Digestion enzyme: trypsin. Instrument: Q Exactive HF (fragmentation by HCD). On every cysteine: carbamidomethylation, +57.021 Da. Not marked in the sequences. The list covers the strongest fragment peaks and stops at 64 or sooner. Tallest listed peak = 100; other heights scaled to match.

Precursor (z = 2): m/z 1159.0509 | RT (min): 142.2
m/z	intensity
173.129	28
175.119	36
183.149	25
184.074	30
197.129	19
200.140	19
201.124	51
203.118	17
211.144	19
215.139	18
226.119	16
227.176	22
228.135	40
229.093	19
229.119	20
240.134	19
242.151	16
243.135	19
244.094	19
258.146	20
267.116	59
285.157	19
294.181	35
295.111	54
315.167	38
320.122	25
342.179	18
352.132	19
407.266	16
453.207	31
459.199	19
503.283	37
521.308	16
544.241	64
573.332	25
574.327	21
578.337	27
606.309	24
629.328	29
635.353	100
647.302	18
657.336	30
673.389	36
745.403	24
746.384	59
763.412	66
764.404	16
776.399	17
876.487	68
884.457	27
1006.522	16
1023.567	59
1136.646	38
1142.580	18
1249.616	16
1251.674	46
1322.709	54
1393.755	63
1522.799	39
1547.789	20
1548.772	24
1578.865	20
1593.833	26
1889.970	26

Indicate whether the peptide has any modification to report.
Yes. Present: oxidation on M1.

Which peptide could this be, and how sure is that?
M[Oxidation]FGGGGSNAEAADLFIQGGNLFK - secure

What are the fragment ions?
| m/z | ion |
|---|---|
| 635.353 | y6 |
| 876.487 | y8 |
| 763.412 | y7 |
| 1393.755 | y13 |
| 1023.567 | y9 |
| 746.384 | y7-NH3 |
| 267.116 | a2 |
| 1322.709 | y12 |
| 295.111 | b2 |
| 201.124 | internal DL-CO |
| 1251.674 | y11 |
| 228.135 | internal NL |
| 1522.799 | y14 |
| 1136.646 | y10 |
| 294.181 | y2 |
| 578.337 | y5 |
| 1593.833 | y15 |
| 229.119 | internal DL |
| 200.140 | internal NL-CO |
| 285.157 | internal GNL |
| 459.199 | b6-CH4SO |
| 229.093 | internal GGN |
| 352.132 | b3 |
| 342.179 | internal GGNL |
| 521.308 | y4 |
| 242.151 | internal IQ |
| 407.266 | y3 |